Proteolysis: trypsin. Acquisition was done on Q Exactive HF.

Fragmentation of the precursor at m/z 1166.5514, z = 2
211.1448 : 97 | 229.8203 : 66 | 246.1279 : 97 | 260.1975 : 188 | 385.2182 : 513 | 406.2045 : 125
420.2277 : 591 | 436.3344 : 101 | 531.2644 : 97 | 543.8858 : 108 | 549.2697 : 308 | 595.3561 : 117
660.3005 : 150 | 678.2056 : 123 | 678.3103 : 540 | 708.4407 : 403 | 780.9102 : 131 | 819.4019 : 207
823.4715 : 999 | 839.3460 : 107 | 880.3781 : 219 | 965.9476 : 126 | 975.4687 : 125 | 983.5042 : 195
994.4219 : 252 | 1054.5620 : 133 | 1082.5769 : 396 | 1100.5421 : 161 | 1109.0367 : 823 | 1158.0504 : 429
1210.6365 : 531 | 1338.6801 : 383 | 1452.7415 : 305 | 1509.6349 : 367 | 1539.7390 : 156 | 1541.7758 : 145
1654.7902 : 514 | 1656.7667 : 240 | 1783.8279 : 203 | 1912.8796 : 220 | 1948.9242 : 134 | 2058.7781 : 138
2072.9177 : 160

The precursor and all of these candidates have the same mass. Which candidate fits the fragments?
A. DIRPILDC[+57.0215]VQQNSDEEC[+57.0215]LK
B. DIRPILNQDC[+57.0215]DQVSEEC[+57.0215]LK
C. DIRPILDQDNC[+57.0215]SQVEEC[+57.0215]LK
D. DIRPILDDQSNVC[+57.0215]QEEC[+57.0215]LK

Answer: A (DIRPILDC[+57.0215]VQQNSDEEC[+57.0215]LK).

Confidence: confident, 99%
Interpreted peaks: 211.1448 (internal PI), 260.1975 (y_2), 385.2182 (b_3), 420.2277 (y_3), 531.2644 (y_4-H2O), 549.2697 (y_4), 595.3561 (b_5), 660.3005 (y_5-H2O), 678.3103 (y_5), 708.4407 (b_6), 823.4715 (b_7), 880.3781 (y_7), 965.9476 (y_16-NH3^2), 983.5042 (b_8), 994.4219 (y_8), 1082.5769 (b_9), 1100.5421 (y_18-NH3^2), 1109.0367 (y_18^2), 1158.0504 (parent-NH3^2), 1210.6365 (b_10), 1338.6801 (b_11), 1452.7415 (b_12), 1509.6349 (y_12), 1539.7390 (b_13), 1654.7902 (b_14), 1783.8279 (b_15), 1912.8796 (b_16), 2072.9177 (b_17)